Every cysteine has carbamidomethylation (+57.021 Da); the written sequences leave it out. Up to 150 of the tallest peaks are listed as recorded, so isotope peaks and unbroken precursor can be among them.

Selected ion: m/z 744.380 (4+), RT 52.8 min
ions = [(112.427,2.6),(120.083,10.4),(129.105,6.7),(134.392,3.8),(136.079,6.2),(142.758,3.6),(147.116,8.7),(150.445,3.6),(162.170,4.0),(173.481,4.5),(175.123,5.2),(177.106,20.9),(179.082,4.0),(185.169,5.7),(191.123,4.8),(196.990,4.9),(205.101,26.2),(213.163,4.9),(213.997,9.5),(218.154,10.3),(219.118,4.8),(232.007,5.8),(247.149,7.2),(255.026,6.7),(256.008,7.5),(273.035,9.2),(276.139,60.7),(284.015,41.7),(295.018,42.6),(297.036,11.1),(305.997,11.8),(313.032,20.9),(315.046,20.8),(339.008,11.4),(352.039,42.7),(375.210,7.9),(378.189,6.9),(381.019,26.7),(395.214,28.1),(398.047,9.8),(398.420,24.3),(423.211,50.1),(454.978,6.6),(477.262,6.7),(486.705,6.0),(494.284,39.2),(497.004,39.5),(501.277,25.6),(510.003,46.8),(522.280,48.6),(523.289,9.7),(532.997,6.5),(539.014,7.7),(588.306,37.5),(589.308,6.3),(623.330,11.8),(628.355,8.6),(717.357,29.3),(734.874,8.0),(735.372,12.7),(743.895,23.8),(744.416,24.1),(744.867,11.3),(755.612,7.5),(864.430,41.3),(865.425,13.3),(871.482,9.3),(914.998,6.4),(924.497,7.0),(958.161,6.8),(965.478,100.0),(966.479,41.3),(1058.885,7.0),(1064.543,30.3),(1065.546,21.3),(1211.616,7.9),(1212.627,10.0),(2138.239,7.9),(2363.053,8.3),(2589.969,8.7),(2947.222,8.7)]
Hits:
* LLM(ox)KDRETNKSRGFAFVTFESPADAK | 0.90
Mods: oxidation on M3
Chemical formula: C131H208N36O41S
Backbone bonds with an ion: 9 of 25
Observed mass: 2973.491 Da
Residues whose order the peaks leave open: L1-A15, P22-D24
Fragment assignments: 147.12 is y1; 218.15 is y2; 501.28 is y5; 588.31 is y6; 717.36 is y7; 864.43 is y8; 965.48 is y9; 1064.54 is y10; 1211.62 is y11; 129.11 is y1-H2O; 734.87 is y14-H2O++; 735.37 is y14-NH3++; 120.08 is F immonium; 589.31 is y6 isotope; 865.43 is y8 isotope; 966.48 is y9 isotope; 1065.55 is y10 isotope; 1212.63 is y11 isotope

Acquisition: The sample was prepared from Homo sapiens. Note that fragmentation was by HCD.